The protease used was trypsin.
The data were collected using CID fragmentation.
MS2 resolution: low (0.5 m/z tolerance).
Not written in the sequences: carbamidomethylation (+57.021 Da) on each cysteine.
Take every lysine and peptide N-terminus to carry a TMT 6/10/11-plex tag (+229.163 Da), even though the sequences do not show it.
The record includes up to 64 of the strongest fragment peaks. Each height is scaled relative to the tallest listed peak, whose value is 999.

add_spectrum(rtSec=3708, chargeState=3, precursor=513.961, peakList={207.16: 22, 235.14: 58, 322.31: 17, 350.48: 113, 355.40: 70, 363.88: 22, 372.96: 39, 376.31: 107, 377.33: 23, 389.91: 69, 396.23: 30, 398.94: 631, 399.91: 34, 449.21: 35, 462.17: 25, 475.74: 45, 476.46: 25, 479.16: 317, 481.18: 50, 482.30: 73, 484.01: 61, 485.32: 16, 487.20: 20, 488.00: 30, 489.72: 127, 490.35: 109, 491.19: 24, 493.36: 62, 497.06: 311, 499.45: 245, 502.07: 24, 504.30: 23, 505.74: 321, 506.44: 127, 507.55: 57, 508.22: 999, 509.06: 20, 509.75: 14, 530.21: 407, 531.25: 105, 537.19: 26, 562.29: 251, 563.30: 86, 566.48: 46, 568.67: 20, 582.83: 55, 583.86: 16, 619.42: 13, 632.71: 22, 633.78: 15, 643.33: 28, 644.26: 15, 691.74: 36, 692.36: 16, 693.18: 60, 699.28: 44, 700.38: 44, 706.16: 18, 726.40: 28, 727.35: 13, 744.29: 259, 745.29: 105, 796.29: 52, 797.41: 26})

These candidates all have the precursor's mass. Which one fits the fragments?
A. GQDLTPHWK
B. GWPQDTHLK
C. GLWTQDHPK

A
How many b and y ions does each candidate match? 13 for A, 6 for B and 3 for C.

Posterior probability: 0.99
Fragment assignments: [(350.48, "y3++"), (376.31, "y1"), (377.33, "y1 M+1"), (398.94, "y4++"), (449.21, "y5++"), (489.72, "b7++"), (505.74, "y6++"), (508.22, "parent-H2O+++"), (530.21, "b3"), (531.25, "b3 M+1"), (562.29, "y2"), (582.83, "b8++"), (643.33, "b4"), (644.26, "b4 M+1"), (699.28, "y3"), (744.29, "b5"), (745.29, "b5 M+1"), (796.29, "y4"), (797.41, "y4 M+1")]